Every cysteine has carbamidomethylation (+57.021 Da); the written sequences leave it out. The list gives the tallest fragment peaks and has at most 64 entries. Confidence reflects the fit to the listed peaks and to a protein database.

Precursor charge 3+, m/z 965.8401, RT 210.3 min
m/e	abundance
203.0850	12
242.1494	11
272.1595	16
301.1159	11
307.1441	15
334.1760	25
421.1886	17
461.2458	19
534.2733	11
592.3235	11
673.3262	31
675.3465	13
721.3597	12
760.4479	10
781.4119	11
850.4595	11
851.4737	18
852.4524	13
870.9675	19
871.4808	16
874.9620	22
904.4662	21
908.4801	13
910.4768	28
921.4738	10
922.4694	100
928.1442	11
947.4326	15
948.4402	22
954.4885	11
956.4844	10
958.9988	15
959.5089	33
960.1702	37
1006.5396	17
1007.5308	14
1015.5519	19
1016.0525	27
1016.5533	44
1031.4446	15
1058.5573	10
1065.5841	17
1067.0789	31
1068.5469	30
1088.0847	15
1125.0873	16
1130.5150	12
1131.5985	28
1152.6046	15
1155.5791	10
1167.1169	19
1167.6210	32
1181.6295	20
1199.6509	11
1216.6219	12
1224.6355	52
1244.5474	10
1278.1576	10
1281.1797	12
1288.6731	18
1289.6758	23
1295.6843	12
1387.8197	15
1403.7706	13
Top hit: IAGVNHEYATVPGVREDVLDILLNCK
Estimated probability: 90%
Modifications: only the fixed ones
Chemical formula: C127H207N35O40S
Monoisotopic mass: 2894.4960 Da
Precursor mass error: +0.8 ppm
Explained intensity: 26%
Observed mass: 2894.498 Da
Order taken from the database: N5-H6, Y8-V11, P12-V18, L19-D20, C25-K26
Annotated peaks:
- 242.1494: b3
- 272.1595: internal-ATV
- 307.1441: y2
- 421.1886: y3
- 534.2733: y4
- 592.3235: b6
- 721.3597: b7
- 760.4479: y6
- 870.9675: y15²⁺
- 904.4662: y24³⁺
- 928.1442: y25³⁺
- 954.4885: b18²⁺
- 960.1702: precursor-NH3³⁺
- 1068.5469: b20²⁺
- 1088.0847: y19²⁺
- 1125.0873: b21²⁺
- 1152.6046: y20²⁺
- 1155.5791: b11
- 1181.6295: b22²⁺
- 1278.1576: y22²⁺

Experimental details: Recorded for this sample: organism: Synechococcus; treatment: cyanophage infection. Protease for the digest: trypsin. Data were collected with HCD fragmentation on Q Exactive.